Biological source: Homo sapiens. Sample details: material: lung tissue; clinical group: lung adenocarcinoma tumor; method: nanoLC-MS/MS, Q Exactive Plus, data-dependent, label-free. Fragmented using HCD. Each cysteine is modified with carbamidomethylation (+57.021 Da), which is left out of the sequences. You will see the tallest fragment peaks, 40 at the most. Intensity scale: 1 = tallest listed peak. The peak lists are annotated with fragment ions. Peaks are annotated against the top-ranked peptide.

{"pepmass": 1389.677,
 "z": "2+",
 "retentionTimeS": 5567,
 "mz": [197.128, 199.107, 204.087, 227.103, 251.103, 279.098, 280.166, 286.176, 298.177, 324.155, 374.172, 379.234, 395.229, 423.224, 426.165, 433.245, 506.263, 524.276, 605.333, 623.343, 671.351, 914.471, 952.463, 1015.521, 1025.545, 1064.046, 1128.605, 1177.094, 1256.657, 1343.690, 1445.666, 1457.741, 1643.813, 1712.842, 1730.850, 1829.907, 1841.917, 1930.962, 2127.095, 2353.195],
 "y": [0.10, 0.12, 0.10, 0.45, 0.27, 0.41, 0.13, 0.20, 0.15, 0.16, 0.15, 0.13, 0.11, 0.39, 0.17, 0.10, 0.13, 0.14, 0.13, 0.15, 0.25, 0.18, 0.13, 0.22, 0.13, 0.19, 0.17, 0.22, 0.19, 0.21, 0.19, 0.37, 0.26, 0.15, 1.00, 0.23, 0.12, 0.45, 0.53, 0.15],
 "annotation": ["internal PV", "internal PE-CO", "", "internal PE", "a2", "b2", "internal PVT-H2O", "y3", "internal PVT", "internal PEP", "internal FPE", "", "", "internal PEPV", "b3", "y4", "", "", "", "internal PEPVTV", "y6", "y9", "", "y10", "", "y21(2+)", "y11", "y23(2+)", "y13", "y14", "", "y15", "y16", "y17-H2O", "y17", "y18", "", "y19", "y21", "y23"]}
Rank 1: DYFPEPVTVSWNSGALTSGVHTFPAV
Estimated confidence: firm
Calculated monoisotopic mass: 2777.3337 Da
Order taken from the database: D1-Y2, P4-E5, P6-V7, G14-A15, S18-V20, H21-T22, P24-V26